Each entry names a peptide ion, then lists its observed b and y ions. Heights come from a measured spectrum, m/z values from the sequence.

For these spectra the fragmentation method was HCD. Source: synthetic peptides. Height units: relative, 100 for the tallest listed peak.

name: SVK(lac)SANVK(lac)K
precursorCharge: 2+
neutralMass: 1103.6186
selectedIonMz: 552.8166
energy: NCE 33
productMz: [147.113, 187.108, 330.172, 347.229, 387.224, 446.297, 459.766, 474.256, 509.301, 560.340, 631.377, 659.336, 718.409, 758.404, 918.525]
h: [15.8, 19.7, 0.8, 40.0, 19.9, 9.5, 42.7, 1.5, 2.6, 12.4, 28.2, 0.6, 100.0, 2.0, 81.9]
ion: ["y1", "b2", "b6²⁺", "y2", "b3", "y3", "y7²⁺", "b4", "y8²⁺", "y4", "y5", "b6", "y6", "b7", "y7"]

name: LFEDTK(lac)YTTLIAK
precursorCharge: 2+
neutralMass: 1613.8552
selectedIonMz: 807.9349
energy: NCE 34
productMz: [147.113, 218.150, 261.160, 331.234, 390.202, 444.318, 485.232, 505.229, 505.300, 545.366, 555.824, 606.277, 646.413, 806.393, 809.477, 1009.593, 1110.641, 1225.667, 1354.710, 1501.778]
h: [48.1, 62.2, 80.5, 37.7, 9.8, 21.4, 6.5, 9.1, 3.6, 30.0, 2.7, 5.8, 56.1, 4.7, 100.0, 43.1, 36.7, 58.5, 62.5, 6.1]
ion: ["y1", "y2", "b2", "y3", "b3", "y4", "b7²⁺", "b4", "y8²⁺", "y5", "y9²⁺", "b5", "y6", "b6", "y7", "y8", "y9", "y10", "y11", "y12"]

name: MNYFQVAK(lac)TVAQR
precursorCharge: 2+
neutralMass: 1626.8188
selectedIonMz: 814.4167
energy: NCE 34
productMz: [175.119, 246.091, 303.178, 374.215, 409.154, 473.283, 556.222, 574.331, 684.281, 774.447, 783.349, 845.484, 854.387, 944.552, 1072.611, 1219.679, 1382.743, 1496.786]
h: [21.2, 87.3, 8.2, 17.9, 42.6, 13.7, 4.6, 29.1, 3.0, 33.1, 2.4, 100.0, 2.5, 74.8, 71.6, 52.1, 14.9, 2.2]
ion: ["y1", "b2", "y2", "y3", "b3", "y4", "b4", "y5", "b5", "y6", "b6", "y7", "b7", "y8", "y9", "y10", "y11", "y12"]

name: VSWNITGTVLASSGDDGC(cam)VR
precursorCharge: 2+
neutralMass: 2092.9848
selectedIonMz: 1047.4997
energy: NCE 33
productMz: [175.119, 373.187, 487.230, 491.239, 600.314, 606.266, 778.315, 865.347, 952.379, 1023.416, 1136.500, 1229.652, 1235.568, 1336.616, 1393.638, 1494.685, 1607.769, 1660.781]
h: [82.5, 11.5, 30.2, 80.8, 10.1, 42.0, 12.6, 36.3, 58.3, 91.6, 92.8, 30.4, 41.5, 31.5, 82.8, 100.0, 29.6, 17.9]
ion: ["y1", "b3", "b4", "y4", "b5", "y5", "y7", "y8", "y9", "y10", "y11", "b12", "y12", "y13", "y14", "y15", "y16", "b17"]

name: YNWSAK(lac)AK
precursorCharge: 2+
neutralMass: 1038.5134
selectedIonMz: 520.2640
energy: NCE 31
productMz: [147.113, 218.150, 278.114, 381.711, 418.266, 464.193, 489.303, 576.335, 762.414, 876.457]
h: [44.2, 13.3, 57.2, 21.6, 20.7, 10.5, 51.2, 68.6, 100.0, 30.5]
ion: ["y1", "y2", "b2", "y6²⁺", "y3", "b3", "y4", "y5", "y6", "y7"]

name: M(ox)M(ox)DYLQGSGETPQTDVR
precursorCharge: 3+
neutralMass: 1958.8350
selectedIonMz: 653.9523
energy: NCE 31
productMz: [175.119, 195.111, 274.187, 295.078, 309.664, 358.190, 389.214, 408.714, 410.105, 473.235, 490.262, 501.746, 545.262, 573.168, 618.321, 686.252, 694.344, 715.373, 814.311, 816.421, 833.389, 871.332, 945.464, 1002.485, 1089.517, 1144.429, 1146.539]
h: [44.7, 2.8, 66.0, 14.6, 0.7, 48.2, 8.8, 8.3, 10.7, 15.6, 3.1, 1.1, 2.0, 26.0, 15.4, 30.9, 5.4, 100.0, 5.0, 43.8, 7.9, 5.9, 10.7, 11.7, 3.0, 0.7, 7.5]
ion: ["y1", "y3²⁺", "y2", "b2", "y5²⁺", "y6²⁺", "y3", "y7²⁺", "b3", "y8²⁺", "y4", "y9²⁺", "y10²⁺", "b4", "y5", "b5", "y13²⁺", "y6", "b6", "y7", "y15²⁺", "b7", "y8", "y9", "y10", "b10", "y11"]

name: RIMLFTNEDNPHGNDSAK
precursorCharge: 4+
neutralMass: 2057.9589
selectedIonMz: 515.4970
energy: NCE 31
productMz: [147.113, 201.120, 218.150, 270.192, 296.140, 305.182, 364.670, 381.720, 401.233, 413.196, 470.218, 503.263, 509.245, 514.317, 527.731, 534.252, 591.273, 649.274, 661.385, 666.324, 699.798, 728.332, 825.385, 876.476, 939.428, 1054.455, 1183.497]
h: [59.2, 42.2, 9.6, 25.5, 5.4, 17.9, 20.7, 7.5, 99.9, 22.0, 8.8, 2.6, 3.1, 100.0, 10.2, 2.7, 33.0, 19.6, 47.5, 3.6, 21.1, 14.3, 16.9, 4.1, 2.8, 14.7, 6.6]
ion: ["y1", "b3²⁺", "y2", "b2", "y6²⁺", "y3", "y7²⁺", "b6²⁺", "b3", "y8²⁺", "y9²⁺", "b8²⁺", "b13³⁺", "b4", "y10²⁺", "y5", "y6", "y12²⁺", "b5", "b11²⁺", "y13²⁺", "y7", "y8", "b7", "y9", "y10", "y11"]

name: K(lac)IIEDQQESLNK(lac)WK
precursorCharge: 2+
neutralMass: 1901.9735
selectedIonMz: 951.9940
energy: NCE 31
productMz: [147.113, 314.207, 333.192, 427.292, 533.308, 556.334, 616.817, 647.351, 671.361, 760.435, 795.394, 799.420, 847.467, 851.936, 927.478, 976.510, 1056.521, 1104.568, 1143.553, 1232.627, 1347.654, 1370.680, 1476.697, 1570.796, 1589.781]
h: [12.2, 100.0, 28.6, 30.8, 16.8, 7.9, 0.4, 26.8, 5.8, 14.4, 1.8, 3.4, 29.5, 1.0, 0.8, 26.4, 5.0, 11.8, 1.8, 8.5, 21.9, 1.4, 28.9, 0.4, 25.0]
ion: ["y1", "b2", "y2", "b3", "y3", "b4", "y9²⁺", "y4", "b5", "y5", "y12²⁺", "b6", "y6", "y13²⁺", "b7", "y7", "b8", "y8", "b9", "y9", "y10", "b11", "y11", "b12", "y12"]

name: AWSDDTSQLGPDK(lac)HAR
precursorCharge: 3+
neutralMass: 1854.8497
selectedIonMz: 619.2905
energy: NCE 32
productMz: [175.119, 192.111, 246.156, 258.124, 292.169, 345.156, 383.215, 426.720, 483.262, 547.291, 575.210, 583.331, 590.807, 641.331, 698.844, 756.358, 795.411, 799.874, 852.432, 891.348, 892.914, 965.516, 1061.453, 1093.575, 1180.607, 1281.655, 1396.682]
h: [33.1, 1.5, 12.3, 54.9, 2.6, 4.8, 17.1, 16.3, 4.3, 4.4, 2.4, 22.0, 7.4, 10.5, 2.9, 9.6, 38.7, 32.6, 100.0, 0.9, 0.6, 44.5, 0.9, 7.1, 6.6, 0.9, 0.5]
ion: ["y1", "y3²⁺", "y2", "b2", "y4²⁺", "b3", "y3", "y7²⁺", "y8²⁺", "y9²⁺", "b5", "y4", "y10²⁺", "y11²⁺", "y12²⁺", "y13²⁺", "y6", "y14²⁺", "y7", "b8", "y15²⁺", "y8", "b10", "y9", "y10", "y11", "y12"]

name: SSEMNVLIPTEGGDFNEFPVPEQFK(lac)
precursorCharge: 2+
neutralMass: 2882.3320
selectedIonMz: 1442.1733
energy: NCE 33
productMz: [175.071, 304.114, 435.154, 549.197, 648.266, 720.356, 761.350, 874.434, 916.477, 1063.546, 1453.700, 1682.770]
h: [11.7, 35.2, 15.1, 31.7, 100.0, 82.8, 38.7, 26.6, 45.5, 19.1, 23.4, 16.4]
ion: ["b2", "b3", "b4", "b5", "b6", "y5", "b7", "b8", "y7", "y8", "y11", "y14"]